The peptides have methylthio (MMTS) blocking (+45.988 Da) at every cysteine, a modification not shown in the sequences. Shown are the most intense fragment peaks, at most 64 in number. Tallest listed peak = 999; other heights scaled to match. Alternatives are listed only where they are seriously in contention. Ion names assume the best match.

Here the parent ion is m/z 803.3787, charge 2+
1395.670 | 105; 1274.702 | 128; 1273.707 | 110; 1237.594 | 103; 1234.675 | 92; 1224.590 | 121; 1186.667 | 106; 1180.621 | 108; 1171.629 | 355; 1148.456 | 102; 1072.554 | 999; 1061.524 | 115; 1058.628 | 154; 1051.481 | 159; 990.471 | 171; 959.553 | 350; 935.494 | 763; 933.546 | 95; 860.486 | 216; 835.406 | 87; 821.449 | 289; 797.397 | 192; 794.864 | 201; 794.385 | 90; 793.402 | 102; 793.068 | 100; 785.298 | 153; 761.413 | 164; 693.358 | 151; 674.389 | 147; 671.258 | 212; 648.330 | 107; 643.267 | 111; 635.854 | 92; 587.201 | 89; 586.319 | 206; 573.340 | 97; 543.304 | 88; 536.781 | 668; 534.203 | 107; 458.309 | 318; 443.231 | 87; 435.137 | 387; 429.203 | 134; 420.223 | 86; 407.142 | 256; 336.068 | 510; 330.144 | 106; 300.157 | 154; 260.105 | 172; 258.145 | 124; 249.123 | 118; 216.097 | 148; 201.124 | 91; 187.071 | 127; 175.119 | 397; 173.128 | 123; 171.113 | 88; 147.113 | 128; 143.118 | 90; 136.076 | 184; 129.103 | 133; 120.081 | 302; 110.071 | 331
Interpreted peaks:
175.119  y1
458.309  y4
573.340  y5
674.389  y6
821.449  y7
935.494  y8
1072.554  y9
536.781  y9 2+
1171.629  y10
586.319  y10 2+
635.854  y11 2+
693.358  y12 2+
336.068  b3
435.137  b4
534.203  b5
671.258  b6
785.298  b7
1148.456  b10
407.142  a4
643.267  a6
794.385  prec-H2O 2+
794.864  prec-NH3 2+
143.118  int AV-CO
171.113  int AV
187.071  int DA
249.123  int FT
110.071  imm H
120.081  imm F
Top hit: ACDVVHNFTDAVIR [0.99]
Elemental formula: C68H108N20O21S2; Calculated mass: 1604.7439 Da; Error: -0.7 ppm; Bond coverage: 10 of 13; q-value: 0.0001; Taxon: Rattus norvegicus; Measured neutral mass: 1604.743 Da; Stretches of unproven order: A1-C2, A11-I13

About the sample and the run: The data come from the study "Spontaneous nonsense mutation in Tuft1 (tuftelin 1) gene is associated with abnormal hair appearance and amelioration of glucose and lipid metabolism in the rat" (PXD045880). Source organism: Rattus norvegicus. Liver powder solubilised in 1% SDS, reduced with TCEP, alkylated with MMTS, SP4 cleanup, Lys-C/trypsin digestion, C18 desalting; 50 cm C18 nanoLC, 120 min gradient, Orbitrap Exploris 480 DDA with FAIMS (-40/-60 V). Experimental condition: strain: BXH6 recombinant inbred; material: liver; genotype: Tuft1 nonsense mutant. The protease here was trypsin. Peptides were fragmented with HCD and the spectra were recorded on Orbitrap Exploris 480.